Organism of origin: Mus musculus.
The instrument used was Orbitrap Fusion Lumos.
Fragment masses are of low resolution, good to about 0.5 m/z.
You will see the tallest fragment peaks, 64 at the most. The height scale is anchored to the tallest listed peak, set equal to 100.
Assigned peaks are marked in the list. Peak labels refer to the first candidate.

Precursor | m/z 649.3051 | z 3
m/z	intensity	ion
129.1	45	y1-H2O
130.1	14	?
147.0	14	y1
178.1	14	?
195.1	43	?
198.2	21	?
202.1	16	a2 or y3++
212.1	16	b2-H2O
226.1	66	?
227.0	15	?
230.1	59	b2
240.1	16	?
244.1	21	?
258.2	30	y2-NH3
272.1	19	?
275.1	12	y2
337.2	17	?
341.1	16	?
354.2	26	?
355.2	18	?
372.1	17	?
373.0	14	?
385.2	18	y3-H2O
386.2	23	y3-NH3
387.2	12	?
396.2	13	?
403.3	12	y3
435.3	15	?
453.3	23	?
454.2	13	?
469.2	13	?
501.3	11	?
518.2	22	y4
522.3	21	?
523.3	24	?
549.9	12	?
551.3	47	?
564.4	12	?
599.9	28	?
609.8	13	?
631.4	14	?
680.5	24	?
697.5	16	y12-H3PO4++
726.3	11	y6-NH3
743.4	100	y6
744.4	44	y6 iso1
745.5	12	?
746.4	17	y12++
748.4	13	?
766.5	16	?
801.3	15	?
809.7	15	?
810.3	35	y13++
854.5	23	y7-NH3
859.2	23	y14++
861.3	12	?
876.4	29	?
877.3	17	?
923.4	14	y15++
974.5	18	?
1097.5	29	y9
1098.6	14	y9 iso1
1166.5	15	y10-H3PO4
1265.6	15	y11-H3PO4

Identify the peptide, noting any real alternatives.
TQPQKVS[+79.9663]PEQPQDQQK
Confidence: 99%

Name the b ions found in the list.
b2.

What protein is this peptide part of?
Protein piccolo (Pclo, Q9QYX7), residues 1372 to 1387.